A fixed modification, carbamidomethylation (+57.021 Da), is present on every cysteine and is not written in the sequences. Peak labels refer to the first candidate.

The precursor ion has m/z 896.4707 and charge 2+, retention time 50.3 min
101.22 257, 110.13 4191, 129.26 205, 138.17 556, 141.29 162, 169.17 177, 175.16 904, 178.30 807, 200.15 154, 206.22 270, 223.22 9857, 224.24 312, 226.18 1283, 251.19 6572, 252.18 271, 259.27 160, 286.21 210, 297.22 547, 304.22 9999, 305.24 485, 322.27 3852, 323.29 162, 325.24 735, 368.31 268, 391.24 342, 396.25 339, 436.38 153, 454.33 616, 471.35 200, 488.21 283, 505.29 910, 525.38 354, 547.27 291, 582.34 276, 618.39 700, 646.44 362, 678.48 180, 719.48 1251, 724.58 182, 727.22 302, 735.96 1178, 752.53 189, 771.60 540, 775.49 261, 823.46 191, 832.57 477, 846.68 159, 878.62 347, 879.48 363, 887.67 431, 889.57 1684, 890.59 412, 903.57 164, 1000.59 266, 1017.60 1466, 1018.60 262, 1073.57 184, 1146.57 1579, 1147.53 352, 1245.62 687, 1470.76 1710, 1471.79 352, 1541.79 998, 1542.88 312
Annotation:
304.22 y2
223.22 a2
251.19 b2
322.27 b3
1470.76 y13
889.57 y8
1146.57 y10
1017.60 y9
719.48 y6
735.96 y13²⁺
1541.79 y14
505.29 y4
175.16 y1
1245.62 y11
771.60 y14²⁺
832.57 y7
887.67 p-H2O²⁺
890.59 y8+i
646.44 b6
1147.53 y10+i
391.24 y3
1542.88 y14+i
547.27 b5
488.21 y4-NH3
1000.59 y9-NH3
1018.60 y9+i
775.49 b7
286.21 y2-H2O
1073.57 b10
903.57 b8
Likeliest peptide: HIAPQVEQGITINSER
Match confidence: very high
Not ruled out: -
Modifications: none
Monoisotopic mass: 1790.9275 Da
Error: -0.4 ppm
Observed mass: 1790.927 Da

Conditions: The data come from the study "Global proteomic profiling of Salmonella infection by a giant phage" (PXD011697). Conditions of this sample: organism: Salmonella enterica serovar Typhimurium; material: cells; medium: M9CA medium with glucose. Protein cleavage by trypsin. Spectra were acquired on Orbitrap Fusion Lumos. Low-resolution MS/MS; allow 0.5 m/z on fragment masses.